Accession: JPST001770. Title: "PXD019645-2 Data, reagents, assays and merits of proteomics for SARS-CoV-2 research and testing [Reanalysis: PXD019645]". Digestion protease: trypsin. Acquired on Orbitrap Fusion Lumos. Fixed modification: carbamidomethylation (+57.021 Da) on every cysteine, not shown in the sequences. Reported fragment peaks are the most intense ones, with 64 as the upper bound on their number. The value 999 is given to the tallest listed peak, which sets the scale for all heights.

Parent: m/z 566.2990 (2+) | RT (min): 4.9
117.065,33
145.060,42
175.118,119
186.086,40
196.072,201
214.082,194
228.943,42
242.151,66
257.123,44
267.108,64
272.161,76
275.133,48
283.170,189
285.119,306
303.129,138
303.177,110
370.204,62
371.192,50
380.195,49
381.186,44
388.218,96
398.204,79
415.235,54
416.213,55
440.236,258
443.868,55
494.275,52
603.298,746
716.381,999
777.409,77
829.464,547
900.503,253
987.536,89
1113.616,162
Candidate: GSSALLYHQR (confidence 99%)
PTMs: none
Elemental formula: C49H78N16O15
Precursor mass error: +0.2 ppm
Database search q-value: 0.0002
Precursor neutral mass: 1130.583 Da
Residues whose order the peaks leave open: G1-S2
Peaks accounted for: 117.065: a2, 145.060: b2, 175.118: y1, 214.082: b3-H2O, 272.161: int. SAL, 275.133: a4, 285.119: b4-H2O, 303.129: b4, 303.177: y2, 388.218: a5, 398.204: b5-H2O, 415.235: y6^2, 416.213: b5, 440.236: y3, 494.275: y8^2, 603.298: y4, 716.381: y5, 829.464: y6, 900.503: y7, 987.536: y8